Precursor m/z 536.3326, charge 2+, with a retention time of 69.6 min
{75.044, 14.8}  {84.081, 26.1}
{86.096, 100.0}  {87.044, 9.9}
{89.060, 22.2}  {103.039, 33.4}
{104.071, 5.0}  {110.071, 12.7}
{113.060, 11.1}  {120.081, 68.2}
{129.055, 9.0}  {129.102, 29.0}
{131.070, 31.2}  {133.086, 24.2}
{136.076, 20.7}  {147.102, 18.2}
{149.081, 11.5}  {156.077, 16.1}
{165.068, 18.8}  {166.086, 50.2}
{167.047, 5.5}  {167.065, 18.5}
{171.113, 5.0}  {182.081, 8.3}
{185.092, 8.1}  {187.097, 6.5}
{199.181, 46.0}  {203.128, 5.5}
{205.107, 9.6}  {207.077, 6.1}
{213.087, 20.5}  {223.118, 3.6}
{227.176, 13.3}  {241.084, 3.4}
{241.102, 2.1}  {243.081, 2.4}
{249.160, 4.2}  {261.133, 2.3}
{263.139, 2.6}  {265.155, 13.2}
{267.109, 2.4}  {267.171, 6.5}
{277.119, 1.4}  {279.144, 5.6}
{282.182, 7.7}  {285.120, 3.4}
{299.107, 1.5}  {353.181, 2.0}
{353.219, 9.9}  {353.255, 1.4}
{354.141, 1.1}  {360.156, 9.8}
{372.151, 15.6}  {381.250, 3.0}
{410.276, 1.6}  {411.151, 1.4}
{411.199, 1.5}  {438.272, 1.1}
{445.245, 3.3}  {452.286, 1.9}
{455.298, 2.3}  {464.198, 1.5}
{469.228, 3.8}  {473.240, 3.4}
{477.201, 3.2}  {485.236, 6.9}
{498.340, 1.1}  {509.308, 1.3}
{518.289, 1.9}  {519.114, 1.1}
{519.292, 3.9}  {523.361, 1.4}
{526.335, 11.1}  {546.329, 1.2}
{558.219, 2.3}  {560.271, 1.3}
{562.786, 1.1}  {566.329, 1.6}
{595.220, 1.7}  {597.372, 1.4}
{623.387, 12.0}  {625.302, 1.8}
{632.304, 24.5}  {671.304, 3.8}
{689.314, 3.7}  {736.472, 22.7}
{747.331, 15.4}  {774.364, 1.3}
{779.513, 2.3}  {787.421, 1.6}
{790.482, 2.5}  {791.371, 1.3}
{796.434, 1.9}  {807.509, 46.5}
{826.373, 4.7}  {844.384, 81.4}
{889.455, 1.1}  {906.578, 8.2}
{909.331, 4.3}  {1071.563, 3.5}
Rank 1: KLNVAPLAVF
Assignment confidence: 0.99
Chemical formula: C52H86N12O12
Share of listed intensity explained: 36%
Cleavages seen: 6 of 9
Neutral mass: 1070.651 Da
Residues whose order the peaks leave open: K1-V4
Ion assignments:
84.08: imm(K-NH3)
86.10: imm(L/I)
120.08: imm(F)
166.09: y1
265.16: y2
282.18: internal-APL
353.22: internal-APLA
381.25: internal-VAPL
438.27: b4-NH3
455.30: b4
498.34: a5
509.31: b5-NH3
526.34: b5
546.33: y5
623.39: b6
736.47: b7
779.51: a8
790.48: b8-NH3
807.51: b8
906.58: b9

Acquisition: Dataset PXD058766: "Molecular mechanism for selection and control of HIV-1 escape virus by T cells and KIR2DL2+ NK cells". Organisms in this study: Homo sapiens and Human immunodeficiency virus 1. Take into account that no protease digestion was applied to these peptides. Instrument used: Q Exactive HF.